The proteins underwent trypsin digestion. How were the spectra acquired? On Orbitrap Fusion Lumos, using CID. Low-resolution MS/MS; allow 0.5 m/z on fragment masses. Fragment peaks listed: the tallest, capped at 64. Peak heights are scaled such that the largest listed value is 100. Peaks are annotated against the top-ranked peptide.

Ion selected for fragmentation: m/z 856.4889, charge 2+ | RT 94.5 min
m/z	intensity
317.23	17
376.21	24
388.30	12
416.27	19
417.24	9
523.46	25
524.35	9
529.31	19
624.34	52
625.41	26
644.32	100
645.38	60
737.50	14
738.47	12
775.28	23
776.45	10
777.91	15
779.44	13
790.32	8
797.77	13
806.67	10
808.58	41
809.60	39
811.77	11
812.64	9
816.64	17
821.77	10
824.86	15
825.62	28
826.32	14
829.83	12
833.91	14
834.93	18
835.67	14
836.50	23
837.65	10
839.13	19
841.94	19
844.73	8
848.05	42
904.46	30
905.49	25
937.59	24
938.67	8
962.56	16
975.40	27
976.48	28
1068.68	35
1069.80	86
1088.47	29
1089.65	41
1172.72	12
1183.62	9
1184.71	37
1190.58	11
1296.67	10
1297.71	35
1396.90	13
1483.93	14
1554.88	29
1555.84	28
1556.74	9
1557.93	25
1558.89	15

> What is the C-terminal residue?
K = lysine.

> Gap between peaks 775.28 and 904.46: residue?
The observed gap, 129.18, agrees with the residue mass of glutamate (E), 129.04.

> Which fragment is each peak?
ion	m/z
b1	317.23
y1	376.21
a2	388.30
b2	416.27
y2	523.46
y2+i	524.35
b3	529.31
y3	624.34
y3+i	625.41
b4	644.32
y4	737.50
b5	775.28
b5+i	776.45
y5	808.58
b6	904.46
y6	937.59
y6+i	938.67
b7	975.40
y7	1068.68
b8	1088.47
y8	1183.62
y9	1296.67

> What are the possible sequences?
{"[TMT6plex]-SVLDMEAITFK[TMT6plex]": "99%"}

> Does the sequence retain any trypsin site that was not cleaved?
No missed sites.